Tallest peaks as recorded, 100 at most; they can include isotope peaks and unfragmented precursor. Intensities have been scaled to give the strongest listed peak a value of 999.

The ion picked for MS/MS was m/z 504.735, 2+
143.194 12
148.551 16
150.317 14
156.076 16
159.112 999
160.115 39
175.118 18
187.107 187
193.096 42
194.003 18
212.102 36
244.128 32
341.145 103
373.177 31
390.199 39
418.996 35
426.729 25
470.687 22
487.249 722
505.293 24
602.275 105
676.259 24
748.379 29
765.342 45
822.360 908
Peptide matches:
#1 SVGYDPNEK (prob. 0.99)
Modified residues: none
Intensity explained: 91%
Bond coverage: 5 of 8
Organism: Homo sapiens
Observed mass: 1007.455 Da
Peak annotations: 159.112 (a2); 160.115 (a2 isotope); 187.107 (b2); 212.102 (internal-PN); 244.128 (b3); 341.145 (internal-PNE); 390.199 (y3); 487.249 (y4); 602.275 (y5); 765.342 (y6); 822.360 (y7)

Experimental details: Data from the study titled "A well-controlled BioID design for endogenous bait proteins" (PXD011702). In terms of species, the sample is from Homo sapiens. The study develops a BioID proximity-labelling design for endogenous p53 in which a T2A-BirA* module is knocked into the TP53 locus and a base editor converts T2A cleavage into a p53-BirA* fusion, giving isogenic control and bait populations. Endogenous-design samples are compared with forced overexpression of p53-BirA* and parental controls by label-free quantification after doxorubicin treatment, in biological triplicate. Proteolysis: trypsin. Instrument of acquisition: Q Exactive. Where isotope peaks gave a fragment's charge, it was converted to its singly charged m/z.